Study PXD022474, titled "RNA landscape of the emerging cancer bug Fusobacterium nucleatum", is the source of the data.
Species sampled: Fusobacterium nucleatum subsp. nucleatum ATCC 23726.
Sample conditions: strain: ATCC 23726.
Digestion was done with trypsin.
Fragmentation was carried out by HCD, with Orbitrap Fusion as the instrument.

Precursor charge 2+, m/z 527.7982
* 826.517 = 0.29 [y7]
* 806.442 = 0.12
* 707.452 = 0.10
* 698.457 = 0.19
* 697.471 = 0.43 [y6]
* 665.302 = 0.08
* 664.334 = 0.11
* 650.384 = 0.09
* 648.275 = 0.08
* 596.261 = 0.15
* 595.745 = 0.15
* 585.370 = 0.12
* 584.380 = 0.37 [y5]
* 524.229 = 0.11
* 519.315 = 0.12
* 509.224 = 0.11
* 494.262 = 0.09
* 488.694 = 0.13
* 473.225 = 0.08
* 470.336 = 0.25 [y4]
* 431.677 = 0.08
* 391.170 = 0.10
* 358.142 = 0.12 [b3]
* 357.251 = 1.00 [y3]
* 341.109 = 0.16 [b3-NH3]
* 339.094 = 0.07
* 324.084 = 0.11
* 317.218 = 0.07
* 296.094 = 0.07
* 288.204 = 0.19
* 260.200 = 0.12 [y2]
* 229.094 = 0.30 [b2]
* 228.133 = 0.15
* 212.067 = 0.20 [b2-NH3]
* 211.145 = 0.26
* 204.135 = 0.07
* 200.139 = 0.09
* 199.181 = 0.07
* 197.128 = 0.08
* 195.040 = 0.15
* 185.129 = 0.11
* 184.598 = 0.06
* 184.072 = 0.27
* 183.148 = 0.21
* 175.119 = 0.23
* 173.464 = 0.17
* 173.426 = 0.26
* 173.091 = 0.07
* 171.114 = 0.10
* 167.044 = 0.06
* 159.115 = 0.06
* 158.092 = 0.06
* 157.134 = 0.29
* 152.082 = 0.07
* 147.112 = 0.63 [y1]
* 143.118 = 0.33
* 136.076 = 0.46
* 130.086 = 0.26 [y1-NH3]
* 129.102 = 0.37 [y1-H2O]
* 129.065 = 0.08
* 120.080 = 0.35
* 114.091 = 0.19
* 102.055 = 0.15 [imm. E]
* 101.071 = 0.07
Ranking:
* NNELNLPIK (very high, 99%)
Precursor error: -0.0 ppm | Intensity explained: 40% | Cleavages seen: 7 of 8 | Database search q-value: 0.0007 | Neutral mass: 1053.582 Da | Residues the ladder does not order: none